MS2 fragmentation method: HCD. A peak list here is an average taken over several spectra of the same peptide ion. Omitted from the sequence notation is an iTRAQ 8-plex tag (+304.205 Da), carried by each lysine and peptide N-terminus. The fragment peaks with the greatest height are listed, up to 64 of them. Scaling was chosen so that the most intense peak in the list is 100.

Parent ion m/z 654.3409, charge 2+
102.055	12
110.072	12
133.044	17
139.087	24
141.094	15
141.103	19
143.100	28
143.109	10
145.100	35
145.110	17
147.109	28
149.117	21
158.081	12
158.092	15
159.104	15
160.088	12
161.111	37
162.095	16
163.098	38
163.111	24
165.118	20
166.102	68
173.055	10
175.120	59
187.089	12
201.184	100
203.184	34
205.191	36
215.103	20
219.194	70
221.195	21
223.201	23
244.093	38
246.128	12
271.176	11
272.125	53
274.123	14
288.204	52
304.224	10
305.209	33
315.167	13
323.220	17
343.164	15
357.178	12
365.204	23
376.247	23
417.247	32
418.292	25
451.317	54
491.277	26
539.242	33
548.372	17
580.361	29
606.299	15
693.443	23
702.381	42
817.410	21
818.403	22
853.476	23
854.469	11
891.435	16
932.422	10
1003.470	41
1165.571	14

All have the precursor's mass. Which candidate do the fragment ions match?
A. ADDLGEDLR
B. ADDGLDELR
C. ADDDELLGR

Chosen: B (ADDGLDELR). For the b and y ions, the match counts are 8 for A, 10 for B and 7 for C.

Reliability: 0.99
Fragment matches: 102.055 = imm. E, 158.092 = y_1-NH3, 175.120 = y_1, 271.176 = y_2-NH3, 288.204 = y_2, 305.209 = cleaved tag, 376.247 = b_1, 417.247 = y_3, 491.277 = b_2, 606.299 = b_3, 702.381 = y_6, 817.410 = y_7, 818.403 = y_7 13C, 891.435 = b_6, 932.422 = y_8